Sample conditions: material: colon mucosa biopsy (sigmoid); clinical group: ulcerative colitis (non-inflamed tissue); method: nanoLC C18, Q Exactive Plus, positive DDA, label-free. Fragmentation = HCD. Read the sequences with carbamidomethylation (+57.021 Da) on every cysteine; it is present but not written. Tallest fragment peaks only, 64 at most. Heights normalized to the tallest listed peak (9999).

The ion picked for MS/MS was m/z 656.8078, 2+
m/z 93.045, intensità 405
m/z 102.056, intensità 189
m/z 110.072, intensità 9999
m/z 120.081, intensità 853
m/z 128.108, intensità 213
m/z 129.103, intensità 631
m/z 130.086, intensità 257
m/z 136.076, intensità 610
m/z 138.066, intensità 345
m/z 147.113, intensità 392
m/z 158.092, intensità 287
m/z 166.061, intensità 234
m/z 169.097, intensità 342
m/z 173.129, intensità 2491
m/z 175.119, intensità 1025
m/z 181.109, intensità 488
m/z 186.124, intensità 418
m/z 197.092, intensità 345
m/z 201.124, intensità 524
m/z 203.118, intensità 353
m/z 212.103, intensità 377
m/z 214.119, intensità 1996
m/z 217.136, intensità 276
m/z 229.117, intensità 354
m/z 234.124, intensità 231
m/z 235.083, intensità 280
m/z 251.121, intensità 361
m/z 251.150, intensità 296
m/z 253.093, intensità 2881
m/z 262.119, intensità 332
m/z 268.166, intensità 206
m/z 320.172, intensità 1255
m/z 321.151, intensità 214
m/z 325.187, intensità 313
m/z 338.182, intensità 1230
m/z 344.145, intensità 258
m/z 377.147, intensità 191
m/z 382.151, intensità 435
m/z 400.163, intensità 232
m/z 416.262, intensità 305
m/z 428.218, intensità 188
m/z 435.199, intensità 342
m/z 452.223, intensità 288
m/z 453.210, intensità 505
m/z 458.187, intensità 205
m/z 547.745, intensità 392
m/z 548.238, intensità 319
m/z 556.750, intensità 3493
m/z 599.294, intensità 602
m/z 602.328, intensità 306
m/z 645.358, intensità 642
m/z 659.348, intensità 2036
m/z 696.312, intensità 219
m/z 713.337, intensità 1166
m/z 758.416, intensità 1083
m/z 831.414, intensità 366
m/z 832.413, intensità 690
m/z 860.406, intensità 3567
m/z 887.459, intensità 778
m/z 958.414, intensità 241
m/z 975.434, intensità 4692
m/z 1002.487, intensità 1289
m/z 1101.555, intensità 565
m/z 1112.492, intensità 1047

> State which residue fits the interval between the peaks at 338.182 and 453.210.
The gap comes to 115.028. The residue that fits is aspartate (D), residue mass 115.027.

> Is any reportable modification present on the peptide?
No reportable modification.

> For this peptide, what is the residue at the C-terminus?
Arginine, i.e. R.

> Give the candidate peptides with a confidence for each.
  SIHDFNFNYR (prob. 0.99)

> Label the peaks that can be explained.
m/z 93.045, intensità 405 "unassigned"
m/z 102.056, intensità 189 "unassigned"
m/z 110.072, intensità 9999 "imm H"
m/z 120.081, intensità 853 "imm F"
m/z 128.108, intensità 213 "unassigned"
m/z 129.103, intensità 631 "unassigned"
m/z 130.086, intensità 257 "unassigned"
m/z 136.076, intensità 610 "imm Y"
m/z 138.066, intensità 345 "unassigned"
m/z 147.113, intensità 392 "unassigned"
m/z 158.092, intensità 287 "y1-NH3"
m/z 166.061, intensità 234 "unassigned"
m/z 169.097, intensità 342 "unassigned"
m/z 173.129, intensità 2491 "a2"
m/z 175.119, intensità 1025 "y1"
m/z 181.109, intensità 488 "unassigned"
m/z 186.124, intensità 418 "unassigned"
m/z 197.092, intensità 345 "unassigned"
m/z 201.124, intensità 524 "b2"
m/z 203.118, intensità 353 "unassigned"
m/z 212.103, intensità 377 "unassigned"
m/z 214.119, intensità 1996 "unassigned"
m/z 217.136, intensità 276 "unassigned"
m/z 229.117, intensità 354 "unassigned"
m/z 234.124, intensità 231 "internal-FN-CO"
m/z 235.083, intensità 280 "unassigned"
m/z 251.121, intensità 361 "unassigned"
m/z 251.150, intensità 296 "internal-IH"
m/z 253.093, intensità 2881 "internal-HD"
m/z 262.119, intensità 332 "internal-FN"
m/z 268.166, intensità 206 "unassigned"
m/z 320.172, intensità 1255 "b3-H2O"
m/z 321.151, intensità 214 "unassigned"
m/z 325.187, intensità 313 "unassigned"
m/z 338.182, intensità 1230 "b3"
m/z 344.145, intensità 258 "unassigned"
m/z 377.147, intensità 191 "internal-DFN"
m/z 382.151, intensità 435 "unassigned"
m/z 400.163, intensità 232 "internal-HDF"
m/z 416.262, intensità 305 "unassigned"
m/z 428.218, intensità 188 "unassigned"
m/z 435.199, intensità 342 "b4-H2O"
m/z 452.223, intensità 288 "y3"
m/z 453.210, intensità 505 "b4"
m/z 458.187, intensità 205 "unassigned"
m/z 547.745, intensità 392 "y8-H2O^2+"
m/z 548.238, intensità 319 "y8-NH3^2+"
m/z 556.750, intensità 3493 "y8^2+"
m/z 599.294, intensità 602 "y4"
m/z 602.328, intensità 306 "unassigned"
m/z 645.358, intensità 642 "unassigned"
m/z 659.348, intensità 2036 "unassigned"
m/z 696.312, intensità 219 "b6-H2O"
m/z 713.337, intensità 1166 "y5"
m/z 758.416, intensità 1083 "unassigned"
m/z 831.414, intensità 366 "unassigned"
m/z 832.413, intensità 690 "unassigned"
m/z 860.406, intensità 3567 "y6"
m/z 887.459, intensità 778 "unassigned"
m/z 958.414, intensità 241 "b8-NH3"
m/z 975.434, intensità 4692 "b8"
m/z 1002.487, intensità 1289 "unassigned"
m/z 1101.555, intensità 565 "unassigned"
m/z 1112.492, intensità 1047 "y8"

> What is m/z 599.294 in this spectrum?
The peak at m/z 599.294 is assigned to y4, which represents the last 4 residues (FNYR), charge 1+.

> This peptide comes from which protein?
Proteoglycan 3 (PRG3, Q9Y2Y8), residues 138 to 147.

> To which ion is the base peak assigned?
The peak at m/z 110.072 is imm H: the immonium ion of histidine.

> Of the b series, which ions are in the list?
b2, b3, b4 and b8.